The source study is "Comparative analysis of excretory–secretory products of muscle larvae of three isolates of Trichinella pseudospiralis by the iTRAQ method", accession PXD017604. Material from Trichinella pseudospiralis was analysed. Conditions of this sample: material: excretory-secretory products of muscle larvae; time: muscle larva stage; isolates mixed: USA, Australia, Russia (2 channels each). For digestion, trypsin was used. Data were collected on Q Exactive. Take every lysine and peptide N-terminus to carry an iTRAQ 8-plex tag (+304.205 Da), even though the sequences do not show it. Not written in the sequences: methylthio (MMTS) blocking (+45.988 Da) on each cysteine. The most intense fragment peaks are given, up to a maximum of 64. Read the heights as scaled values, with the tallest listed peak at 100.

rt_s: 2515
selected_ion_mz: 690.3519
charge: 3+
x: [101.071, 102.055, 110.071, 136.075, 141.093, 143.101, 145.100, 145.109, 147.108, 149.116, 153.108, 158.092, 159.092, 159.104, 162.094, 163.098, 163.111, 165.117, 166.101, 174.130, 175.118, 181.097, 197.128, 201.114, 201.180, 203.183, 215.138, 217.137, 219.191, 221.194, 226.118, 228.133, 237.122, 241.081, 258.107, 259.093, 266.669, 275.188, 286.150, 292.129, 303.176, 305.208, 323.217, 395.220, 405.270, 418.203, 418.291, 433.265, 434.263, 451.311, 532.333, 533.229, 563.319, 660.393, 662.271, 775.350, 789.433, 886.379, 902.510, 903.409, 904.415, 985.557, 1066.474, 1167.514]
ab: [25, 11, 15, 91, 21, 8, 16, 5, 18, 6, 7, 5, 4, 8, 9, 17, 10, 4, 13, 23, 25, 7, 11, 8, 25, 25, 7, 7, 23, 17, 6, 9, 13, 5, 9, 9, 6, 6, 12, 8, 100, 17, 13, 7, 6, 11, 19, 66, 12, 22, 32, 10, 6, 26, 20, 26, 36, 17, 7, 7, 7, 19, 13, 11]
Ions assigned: 175.118: y1, 303.176: y2, 418.203: y3, 533.229: y4, 662.271: y5, 775.350: y6, 903.409: y7, 1066.474: y8, 1167.514: y9, 433.265: b1, 532.333: b2, 660.393: b3, 789.433: b4, 902.510: b5, 158.092: y1-NH3, 286.150: y2-NH3, 886.379: y7-NH3, 985.557: b6-H2O, 405.270: a1, 197.128: int LT-H2O, 215.138: int LT, 228.133: int VQ, 258.107: int QE, 292.129: int YQ, 101.071: imm. Q, 102.055: imm. E, 136.075: imm. Y, 305.208: intact tag, 904.415: y7 13C
Candidates, best first: {"QVQELTYQLEDDQR": "99%"}
Modifications: only the fixed ones | Chemical formula: C81[13C]7H141N24[15N]O32 | Cleavages seen: 13 of 13 | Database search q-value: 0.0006 | Protein: Intermediate filament protein ifa-1 (ifa-1, A0A0V1F7E5) | Position in protein: 413-426 | Organism: Trichinella pseudospiralis | Residues the ladder does not order: none